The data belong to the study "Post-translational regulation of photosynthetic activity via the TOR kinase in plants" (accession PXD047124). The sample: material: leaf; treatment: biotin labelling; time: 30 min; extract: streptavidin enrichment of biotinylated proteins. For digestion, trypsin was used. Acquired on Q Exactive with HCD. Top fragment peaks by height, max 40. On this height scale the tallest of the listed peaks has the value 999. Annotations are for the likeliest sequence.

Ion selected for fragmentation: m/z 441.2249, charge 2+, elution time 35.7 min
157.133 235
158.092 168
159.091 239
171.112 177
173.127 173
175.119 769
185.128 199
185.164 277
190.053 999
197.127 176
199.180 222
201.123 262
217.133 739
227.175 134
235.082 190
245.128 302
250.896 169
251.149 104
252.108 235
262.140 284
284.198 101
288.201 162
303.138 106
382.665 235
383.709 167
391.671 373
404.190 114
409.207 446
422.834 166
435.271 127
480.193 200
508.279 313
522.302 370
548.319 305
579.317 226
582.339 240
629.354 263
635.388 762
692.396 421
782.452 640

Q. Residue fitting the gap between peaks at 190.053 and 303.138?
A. Here the gap is 113.085, a match for leucine or isoleucine (L/I) with its residue mass of 113.084.

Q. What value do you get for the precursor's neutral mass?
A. The m/z less the proton mass (1.00728), all multiplied by 2, is 880.435 Da.

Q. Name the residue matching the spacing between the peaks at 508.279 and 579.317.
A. Gap 71.038: alanine (A), residue mass 71.037.

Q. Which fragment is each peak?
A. [(190.053, "b1"), (262.140, "y2"), (284.198, "internal-LAV"), (303.138, "b2"), (409.207, "y3"), (508.279, "y4"), (579.317, "y5"), (692.396, "y6")]

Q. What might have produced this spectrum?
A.
#1 (ac)-M(ox)LAVFDK (very high)

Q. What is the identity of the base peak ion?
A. Ion: b1. m/z: 190.053. Corresponds to the first residue (M), charge 1+.

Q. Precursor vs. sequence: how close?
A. The deviation from the calculated m/z of 441.2255 is -1.4 ppm.